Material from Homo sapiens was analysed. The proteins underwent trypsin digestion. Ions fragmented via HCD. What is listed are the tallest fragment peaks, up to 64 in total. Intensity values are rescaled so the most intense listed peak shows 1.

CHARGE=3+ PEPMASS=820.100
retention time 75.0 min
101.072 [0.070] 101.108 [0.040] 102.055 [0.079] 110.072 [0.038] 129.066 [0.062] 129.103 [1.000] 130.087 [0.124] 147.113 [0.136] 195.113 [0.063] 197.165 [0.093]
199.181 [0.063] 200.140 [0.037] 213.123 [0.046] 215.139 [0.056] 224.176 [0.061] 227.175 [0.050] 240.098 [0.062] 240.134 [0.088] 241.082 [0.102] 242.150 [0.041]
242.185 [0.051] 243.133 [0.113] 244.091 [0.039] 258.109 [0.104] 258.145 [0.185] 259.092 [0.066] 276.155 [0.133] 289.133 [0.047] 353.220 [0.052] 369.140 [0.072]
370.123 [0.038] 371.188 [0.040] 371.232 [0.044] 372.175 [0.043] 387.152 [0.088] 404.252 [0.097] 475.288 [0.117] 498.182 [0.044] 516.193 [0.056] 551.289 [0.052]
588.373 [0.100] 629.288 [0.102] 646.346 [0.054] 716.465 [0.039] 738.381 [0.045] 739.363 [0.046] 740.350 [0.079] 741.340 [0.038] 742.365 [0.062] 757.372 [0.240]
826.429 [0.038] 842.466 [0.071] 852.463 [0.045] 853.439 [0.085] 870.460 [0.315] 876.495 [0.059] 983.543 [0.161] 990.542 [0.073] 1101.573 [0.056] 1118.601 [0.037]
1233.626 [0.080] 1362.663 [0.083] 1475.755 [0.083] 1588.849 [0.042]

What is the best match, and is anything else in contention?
{"KLEEEQIILEDQNC(cam)KLAKEK": 0.99}

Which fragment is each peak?
101.072 -> immonium Q, 101.108 -> a1, 102.055 -> immonium E, 129.103 -> y1-H2O, 130.087 -> y1-NH3, 147.113 -> y1, 199.181 -> internal II-CO, 200.140 -> internal AK, 215.139 -> internal LE-CO, 224.176 -> b2-H2O, 227.175 -> internal II, 240.098 -> internal EQ-H2O, 241.082 -> internal EE-H2O, 242.150 -> internal QI, 242.185 -> b2, 243.133 -> internal LE, 244.091 -> internal DQ, 258.109 -> internal EQ, 258.145 -> y2-H2O, 259.092 -> internal EE, 276.155 -> y2, 289.133 -> internal C(cam)K, 353.220 -> b3-H2O, 369.140 -> internal EEQ-H2O, 371.232 -> b3, 372.175 -> internal LEE, 387.152 -> internal EEQ, 404.252 -> y3, 475.288 -> y4, 516.193 -> internal EEEQ, 551.289 -> y9-NH3^2, 588.373 -> y5, 716.465 -> y6, 738.381 -> y12^2, 739.363 -> b6-H2O, 740.350 -> b6-NH3, 757.372 -> b6, 842.466 -> y14-H2O^2, 853.439 -> b7-NH3, 870.460 -> b7, 876.495 -> y7, 983.543 -> b8, 990.542 -> y8, 1101.573 -> y9-NH3, 1118.601 -> y9, 1233.626 -> y10, 1362.663 -> y11, 1475.755 -> y12, 1588.849 -> y13

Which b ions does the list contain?
b2, b3, b6, b7 and b8.

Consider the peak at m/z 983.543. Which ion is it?
The peak at m/z 983.543 belongs to b8, i.e. the first 8 residues (KLEEEQII), charge 1+.